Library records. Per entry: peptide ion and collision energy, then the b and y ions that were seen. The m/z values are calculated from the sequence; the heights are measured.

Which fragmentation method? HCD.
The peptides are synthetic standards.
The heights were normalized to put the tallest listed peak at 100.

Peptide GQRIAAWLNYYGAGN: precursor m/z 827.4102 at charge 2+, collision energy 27
133.061;56 (y1)
186.087;11 (b2)
190.082;86 (y2)
261.119;40 (y3)
318.141;90 (y4)
342.188;13 (b3)
448.759;5 (b8(2+))
455.272;16 (b4)
481.204;100 (y5)
505.780;29 (b9(2+))
526.310;39 (b5)
587.312;47 (b10(2+))
597.347;60 (b6)
644.267;31 (y6)
668.844;9 (b11(2+))
697.354;28 (b12(2+))
732.873;16 (b13(2+))
758.310;19 (y7)
783.426;84 (b7)
871.394;13 (y8)
896.510;80 (b8)
1010.553;87 (b9)
1057.474;7 (y9)
1128.511;4 (y10)
1173.616;90 (b10)
1336.680;100 (b11)
1393.701;29 (b12)
1464.738;19 (b13)
1521.760;7 (b14)

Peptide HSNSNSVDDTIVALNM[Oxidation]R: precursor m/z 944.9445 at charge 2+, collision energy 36
175.119;21 (y1)
225.098;100 (b2)
322.154;2 (y2)
339.141;13 (b3)
426.173;9 (b4)
436.197;6 (y3)
529.213;1 (b10(2+))
540.216;10 (b5)
549.281;4 (y4)
620.318;12 (y5)
627.248;10 (b6)
719.387;7 (y6)
726.317;5 (b7)
727.350;2 (b14(2+))
832.471;3 (y7)
841.344;10 (b8)
933.519;8 (y8)
956.370;9 (b9)
1048.546;5 (y9)
1057.418;8 (b10)
1163.573;8 (y10)
1170.502;6 (b11)
1262.641;3 (y11)
1269.571;5 (b12)
1340.608;4 (b13)
1349.673;3 (y12)
1463.716;2 (y13)
1550.748;2 (y14)
1567.735;2 (b15)
1664.791;2 (y15)
1751.823;2 (y16)

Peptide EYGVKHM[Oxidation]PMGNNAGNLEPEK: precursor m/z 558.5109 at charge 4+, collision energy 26
147.113;9 (y1)
187.108;3 (y3(2+))
276.155;2 (y2)
293.113;2 (b2)
350.135;2 (b3)
365.193;3 (y6(2+))
373.208;55 (y3)
393.703;1 (y7(2+))
429.222;2 (y8(2+))
431.200;2 (b7(2+))
458.869;4 (b12(3+))
482.548;3 (b13(3+))
502.251;15 (y4)
545.246;6 (b9(2+))
552.249;5 (y15(3+))
577.264;3 (b16(3+))
615.335;20 (y5)
630.779;28 (b11(2+))
646.977;4 (y18(3+))
687.800;100 (b12(2+))
701.331;6 (y19(3+))
723.319;8 (b13(2+))
729.378;25 (y6)
751.829;8 (b14(2+))
786.399;72 (y7)
808.851;16 (b15(2+))
865.393;2 (b16(2+))

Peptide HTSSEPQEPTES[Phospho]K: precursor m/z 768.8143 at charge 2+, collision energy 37
239.114;100 (b2)
542.221;61 (b5)
641.254;28 (y5)
767.332;14 (b7)
896.374;32 (b8)

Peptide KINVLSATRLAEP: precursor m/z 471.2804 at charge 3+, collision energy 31
116.071;100 (y1)
242.186;5 (b2)
245.113;1 (y2)
328.211;2 (b6(2+))
356.229;6 (b3)
455.298;30 (b4)
492.303;9 (b9(2+))
548.846;5 (b10(2+))
568.382;7 (b5)
584.364;17 (b11(2+))
648.885;27 (b12(2+))
655.414;2 (b6)
686.383;5 (y6)
757.420;5 (y7)
844.452;18 (y8)
1056.605;7 (y10)

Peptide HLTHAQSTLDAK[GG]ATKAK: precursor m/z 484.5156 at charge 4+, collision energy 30
147.113;17 (y1)
218.150;17 (y2)
245.132;29 (b4(2+))
251.150;16 (b2)
259.668;2 (y5(2+))
280.651;10 (b5(2+))
344.680;36 (b6(2+))
346.245;10 (y3)
380.737;11 (y6(2+))
388.196;8 (b7(2+))
416.256;24 (y7(2+))
438.720;16 (b8(2+))
447.293;26 (y4)
459.256;4 (y12(3+))
473.244;11 (b12(3+))
473.769;9 (y8(2+))
489.257;17 (b4)
495.262;11 (b9(2+))
518.330;71 (y5)
528.622;3 (y14(3+))
530.311;6 (y9(2+))
552.775;100 (b10(2+))
560.294;12 (b5)
562.304;6 (y15(3+))
588.294;28 (b11(2+))
596.983;6 (b16(3+))
599.999;4 (y16(3+))
624.351;26 (y11(2+))
688.353;13 (b6)
723.899;6 (y13(2+))
760.468;5 (y6)
775.385;5 (b7)
831.505;5 (y7)
946.532;6 (y8)
989.516;4 (b9)
1175.580;2 (b11)

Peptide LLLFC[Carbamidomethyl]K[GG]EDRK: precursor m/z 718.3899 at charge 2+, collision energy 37
147.113;9 (y1)
227.175;97 (b2)
303.214;40 (y2)
340.259;13 (b3)
418.241;13 (y3)
475.230;17 (y6(2+))
547.283;16 (y4)
548.764;22 (y7(2+))
605.306;20 (y8(2+))
661.848;6 (y9(2+))
789.421;32 (y5)
949.452;78 (y6)
1096.520;100 (y7)
1209.604;59 (y8)
1322.688;5 (y9)

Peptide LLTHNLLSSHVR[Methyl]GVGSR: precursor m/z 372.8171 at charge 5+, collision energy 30
175.119;7 (y1)
227.175;2 (b2)
290.166;1 (b5(2+))
294.507;13 (y8(3+))
319.172;4 (y3)
323.193;4 (y6(2+))
323.518;2 (y9(3+))
352.528;3 (y10(3+))
372.727;29 (y7(2+))
418.241;2 (y4)
441.257;25 (y8(2+))
475.262;13 (y5)
484.773;29 (y9(2+))
511.618;6 (y14(3+))
528.289;100 (y10(2+))
579.325;11 (b5)
584.831;32 (y11(2+))
641.373;13 (y12(2+))
698.394;24 (y13(2+))

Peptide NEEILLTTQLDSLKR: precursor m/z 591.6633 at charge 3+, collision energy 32
175.119;23 (y1)
244.093;92 (b2)
252.169;4 (y4(2+))
303.214;7 (y2)
309.682;4 (y5(2+))
366.224;5 (y6(2+))
373.135;76 (b3)
416.298;5 (y3)
430.253;8 (y7(2+))
480.777;37 (y8(2+))
486.219;17 (b4)
503.330;36 (y4)
531.301;83 (y9(2+))
587.843;96 (y10(2+))
599.304;7 (b5)
618.357;55 (y5)
644.385;100 (y11(2+))
700.927;44 (y12(2+))
712.388;2 (b6)
731.441;55 (y6)
765.448;35 (y13(2+))
829.970;6 (y14(2+))
859.500;43 (y7)
960.547;59 (y8)
1061.595;90 (y9)
1174.679;35 (y10)
1287.763;10 (y11)